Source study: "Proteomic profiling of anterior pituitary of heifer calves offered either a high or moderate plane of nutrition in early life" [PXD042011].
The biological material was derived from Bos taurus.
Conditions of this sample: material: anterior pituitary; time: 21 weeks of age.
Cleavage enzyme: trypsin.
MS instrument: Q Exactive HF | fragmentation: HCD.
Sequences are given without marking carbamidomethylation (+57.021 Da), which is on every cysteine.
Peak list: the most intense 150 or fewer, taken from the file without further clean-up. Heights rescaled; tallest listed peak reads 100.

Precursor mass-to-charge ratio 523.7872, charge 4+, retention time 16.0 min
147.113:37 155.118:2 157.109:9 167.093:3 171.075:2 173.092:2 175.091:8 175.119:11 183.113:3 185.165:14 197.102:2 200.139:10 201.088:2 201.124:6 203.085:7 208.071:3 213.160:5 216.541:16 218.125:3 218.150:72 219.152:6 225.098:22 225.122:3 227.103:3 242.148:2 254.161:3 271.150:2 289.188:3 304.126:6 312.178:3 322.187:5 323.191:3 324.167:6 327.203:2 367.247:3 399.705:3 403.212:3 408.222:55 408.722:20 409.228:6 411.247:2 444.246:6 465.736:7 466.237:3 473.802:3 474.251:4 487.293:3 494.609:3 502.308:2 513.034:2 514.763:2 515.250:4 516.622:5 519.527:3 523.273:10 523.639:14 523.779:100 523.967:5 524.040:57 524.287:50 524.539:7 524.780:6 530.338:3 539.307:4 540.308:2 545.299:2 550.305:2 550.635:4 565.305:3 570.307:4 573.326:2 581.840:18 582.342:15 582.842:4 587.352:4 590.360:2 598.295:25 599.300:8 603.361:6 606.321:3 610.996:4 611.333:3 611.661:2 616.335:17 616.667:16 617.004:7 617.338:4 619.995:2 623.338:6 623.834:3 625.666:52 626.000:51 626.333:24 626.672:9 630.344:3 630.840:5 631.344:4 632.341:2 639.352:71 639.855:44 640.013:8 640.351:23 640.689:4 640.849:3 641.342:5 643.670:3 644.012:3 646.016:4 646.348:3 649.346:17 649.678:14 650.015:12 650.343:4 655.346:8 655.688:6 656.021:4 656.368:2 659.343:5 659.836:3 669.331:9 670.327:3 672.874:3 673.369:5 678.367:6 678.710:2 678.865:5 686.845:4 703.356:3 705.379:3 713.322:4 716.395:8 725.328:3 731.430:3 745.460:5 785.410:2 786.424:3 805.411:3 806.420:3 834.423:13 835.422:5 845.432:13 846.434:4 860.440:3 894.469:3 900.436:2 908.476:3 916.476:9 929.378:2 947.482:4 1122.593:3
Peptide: RPLRPQVVTDDNRTPEAK
Certainty: secure
PTMs: none; Elemental formula: C88H150N30O29; Calculated mass: 2091.1185 Da; Backbone bonds with an ion: 11 of 17; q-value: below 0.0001; Protein match: Adipocyte plasma membrane-associated protein (APMAP, Q3T0E5); Residues the ladder does not order: P5-V8, T9-D10, N12-R13, P15-E16
Annotated peaks:
y1 +K 147.113
y2 +A 218.150
y4 +PE 444.246
y5 +T 545.299
y7^2 +NR 408.222
y8^2 +D 465.736
y17^3 646.016
b2 +RP 254.161
b3 +L 367.247
b4^3 +R 175.119
b8^2 473.802
b10^2 +TD 581.840
b11^2 +D 639.352
b13^3 +NR 516.622
b14^3 +T 550.305
b16^3 +PE 625.666
b17^3 +A 649.346
y2-18 200.139
y2-17 201.124
y7-17^2 399.705
b6-17 731.430
b10-17^2 573.326
b11-18^2 630.344
b11-17^2 630.840
precursor-17^4 519.527
int EA-28 173.092
int EA 201.088
int PE 227.103
int NR 271.150
int QVV 327.203
y2 isotope 219.152
y7^2 isotope 408.722
y7^2 2nd isotope 409.228
y8^2 isotope 466.237
b14^3 isotope 550.635
b10^2 isotope 582.342
b10^2 2nd isotope 582.842
b16^3 isotope 626.000
b16^3 2nd isotope 626.333
b16^3 3rd isotope 626.672
b11-17^2 isotope 631.344
b11^2 isotope 639.855
b11^2 2nd isotope 640.351
b11^2 3rd isotope 640.849
y17^3 isotope 646.348
b17^3 isotope 649.678
b17^3 2nd isotope 650.015
b17^3 3rd isotope 650.343